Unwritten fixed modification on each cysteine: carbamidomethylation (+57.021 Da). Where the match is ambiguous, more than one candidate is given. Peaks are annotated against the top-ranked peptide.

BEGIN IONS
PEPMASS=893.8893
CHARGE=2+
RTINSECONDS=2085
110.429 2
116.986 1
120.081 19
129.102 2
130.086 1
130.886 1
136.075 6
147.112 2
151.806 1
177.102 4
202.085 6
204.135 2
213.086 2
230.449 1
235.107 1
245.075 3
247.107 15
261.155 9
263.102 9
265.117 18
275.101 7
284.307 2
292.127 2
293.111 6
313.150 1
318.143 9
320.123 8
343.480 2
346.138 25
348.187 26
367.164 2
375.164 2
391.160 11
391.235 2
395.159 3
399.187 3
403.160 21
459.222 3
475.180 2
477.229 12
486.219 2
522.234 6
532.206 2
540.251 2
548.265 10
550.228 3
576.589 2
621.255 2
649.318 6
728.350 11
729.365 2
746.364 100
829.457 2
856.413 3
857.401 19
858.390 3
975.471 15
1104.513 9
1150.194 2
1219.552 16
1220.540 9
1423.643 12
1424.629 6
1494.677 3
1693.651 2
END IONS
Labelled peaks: [(120.081, "imm. F"), (129.102, "y1-18"), (130.086, "y1-17"), (136.075, "imm. Y"), (147.112, "y1"), (204.135, "y2"), (235.107, "YA internal"), (245.075, "DE internal"), (261.155, "y3"), (263.102, "FD internal"), (265.117, "a2"), (275.101, "b2-18"), (292.127, "YAG internal"), (293.111, "b2"), (320.123, "GFD internal"), (346.138, "b3-18"), (348.187, "y4"), (391.160, "AGFD internal"), (399.187, "PTAE internal"), (403.160, "b4-18"), (459.222, "y5-18"), (477.229, "y5"), (486.219, "PTAES internal"), (548.265, "y6"), (550.228, "b5-18"), (649.318, "y7"), (728.350, "y8-18"), (746.364, "y8"), (856.413, "y9-18"), (857.401, "y9-17"), (975.471, "y10"), (1104.513, "y11"), (1494.677, "y15")]
Likeliest peptide: EYAGFDETQPTAESGGK
Conf.: 0.99
PTMs: none | Precursor error: -3.0 ppm | Intensity explained: 75% | Backbone bonds with an ion: 11 of 16 | Taxon: Homo sapiens | Neutral mass: 1785.764 Da | Residues the ladder does not order: E1-Y2, A3-D6, T8-Q9

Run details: The sample comes from Homo sapiens. Ion dissociation was performed by HCD.